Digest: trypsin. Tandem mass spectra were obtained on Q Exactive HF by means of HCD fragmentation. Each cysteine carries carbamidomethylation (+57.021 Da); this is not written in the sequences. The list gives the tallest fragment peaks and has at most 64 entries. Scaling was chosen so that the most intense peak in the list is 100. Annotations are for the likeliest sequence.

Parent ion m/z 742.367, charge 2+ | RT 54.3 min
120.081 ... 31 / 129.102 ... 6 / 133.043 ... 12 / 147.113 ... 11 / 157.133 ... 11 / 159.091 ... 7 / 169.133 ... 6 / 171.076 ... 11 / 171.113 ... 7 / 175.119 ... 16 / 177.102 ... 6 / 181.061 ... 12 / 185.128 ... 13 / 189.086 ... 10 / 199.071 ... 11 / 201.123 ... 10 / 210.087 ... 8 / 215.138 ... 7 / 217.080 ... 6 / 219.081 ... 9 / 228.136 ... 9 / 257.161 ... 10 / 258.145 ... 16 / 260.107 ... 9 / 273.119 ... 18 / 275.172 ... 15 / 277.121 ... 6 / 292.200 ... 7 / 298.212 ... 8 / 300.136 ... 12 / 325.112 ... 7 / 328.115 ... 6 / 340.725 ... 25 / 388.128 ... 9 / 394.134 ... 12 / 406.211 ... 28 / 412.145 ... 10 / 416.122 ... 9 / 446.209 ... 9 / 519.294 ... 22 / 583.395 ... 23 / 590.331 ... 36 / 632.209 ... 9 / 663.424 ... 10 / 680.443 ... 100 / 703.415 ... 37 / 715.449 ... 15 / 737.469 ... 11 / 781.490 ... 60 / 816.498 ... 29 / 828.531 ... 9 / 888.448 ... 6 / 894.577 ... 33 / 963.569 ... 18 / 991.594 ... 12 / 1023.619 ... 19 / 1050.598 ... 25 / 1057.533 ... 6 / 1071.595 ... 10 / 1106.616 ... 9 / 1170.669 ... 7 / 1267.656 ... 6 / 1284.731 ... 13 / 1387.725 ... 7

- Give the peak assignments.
  147.113 (y1 +K), 275.172 (y2 +Q), 406.211 (y3 +M), 519.294 (y4 +L), 590.331 (y5 +A), 703.415 (y6 +L), 816.498 (y7 +L), 963.569 (y8 +F), 1050.598 (y9 +S), 1267.656 (y11 +GC), 217.080 (b2 +ES), 129.102 (y1-H2O), 257.161 (y2-H2O), 258.145 (y2-NH3), 199.071 (b2-H2O), 416.122 (b4-H2O), 189.086 (a2), 298.212 (int(LLA)), 120.081 (imm(F)), 133.043 (imm(C(cam)))

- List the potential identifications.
  ESGCSFLLALMQK, 99%

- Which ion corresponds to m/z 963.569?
  For m/z 963.569, the assignment is y8: the last 8 residues (FLLALMQK), charge 1+.

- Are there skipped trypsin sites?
  It has none.